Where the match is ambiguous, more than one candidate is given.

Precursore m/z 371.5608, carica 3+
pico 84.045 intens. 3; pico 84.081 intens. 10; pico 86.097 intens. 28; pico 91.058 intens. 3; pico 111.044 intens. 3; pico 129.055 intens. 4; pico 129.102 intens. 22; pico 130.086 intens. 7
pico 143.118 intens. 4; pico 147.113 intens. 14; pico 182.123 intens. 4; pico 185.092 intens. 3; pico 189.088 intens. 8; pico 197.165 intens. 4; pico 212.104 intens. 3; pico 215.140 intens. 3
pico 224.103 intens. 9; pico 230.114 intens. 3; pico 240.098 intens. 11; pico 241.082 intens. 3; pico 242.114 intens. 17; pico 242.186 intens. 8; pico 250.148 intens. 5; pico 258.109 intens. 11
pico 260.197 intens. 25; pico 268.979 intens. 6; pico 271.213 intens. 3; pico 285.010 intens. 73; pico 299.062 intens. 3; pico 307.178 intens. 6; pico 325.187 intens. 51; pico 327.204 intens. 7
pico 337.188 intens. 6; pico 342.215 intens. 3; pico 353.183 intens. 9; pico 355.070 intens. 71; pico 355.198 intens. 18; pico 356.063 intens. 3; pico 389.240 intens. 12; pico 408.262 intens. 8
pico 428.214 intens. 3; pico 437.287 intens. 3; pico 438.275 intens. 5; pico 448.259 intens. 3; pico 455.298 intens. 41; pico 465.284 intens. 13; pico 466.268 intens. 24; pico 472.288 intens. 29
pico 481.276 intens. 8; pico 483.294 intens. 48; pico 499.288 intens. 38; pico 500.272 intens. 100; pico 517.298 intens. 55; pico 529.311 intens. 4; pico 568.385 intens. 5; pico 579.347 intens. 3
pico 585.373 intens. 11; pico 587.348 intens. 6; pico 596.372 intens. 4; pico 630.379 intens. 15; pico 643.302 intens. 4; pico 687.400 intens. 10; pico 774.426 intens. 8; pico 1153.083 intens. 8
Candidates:
- KIPSGLQELK (99%)
Mods: none | Monoisotopic mass: 1111.6601 Da | Error: +0.4 ppm | Share of listed intensity explained: 62% | Neutral mass: 1111.661 Da | Residues the ladder does not order: K1-I2
Explained peaks:
84.045 → imm(E-H2O)
84.081 → imm(K-NH3)
86.097 → imm(L/I)
129.102 → y1-H2O
130.086 → y1-NH3
147.113 → y1
185.092 → int PS
224.103 → int PSG-H2O
230.114 → int QE-CO
240.098 → int QE-H2O
242.114 → int PSG
242.186 → b2
250.148 → y4-H2O++
258.109 → int QE
260.197 → y2
307.178 → y5-NH3++
355.198 → int IPSG
389.240 → y3
408.262 → b4-H2O
428.214 → int GLQE
455.298 → a5
465.284 → b5-H2O
466.268 → b5-NH3
483.294 → b5
499.288 → y4-H2O
500.272 → y4-NH3
517.298 → y4
568.385 → a6
579.347 → b6-NH3
596.372 → b6
630.379 → y5
687.400 → y6
774.426 → y7

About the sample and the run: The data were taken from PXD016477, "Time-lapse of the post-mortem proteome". The origin of the sample is Mus musculus. This study follows the proteome of the mouse mandible (dentary) through post-mortem time to see which cellular pathways persist or change after death. Dentaries from adult male mice kept at 21 °C after death were collected at 1, 3, 6, 24, 96, 168 and 720 h post-mortem, with three or four dentaries per time point, and compared by label-free spectral counting. Experimental condition: strain: CBB6F1; material: mandible (dentary); genotype: wild type; treatment: post-mortem at 21 °C; time: 24 h post-mortem. For digestion, trypsin was used. The instrument in this experiment was Q Exactive.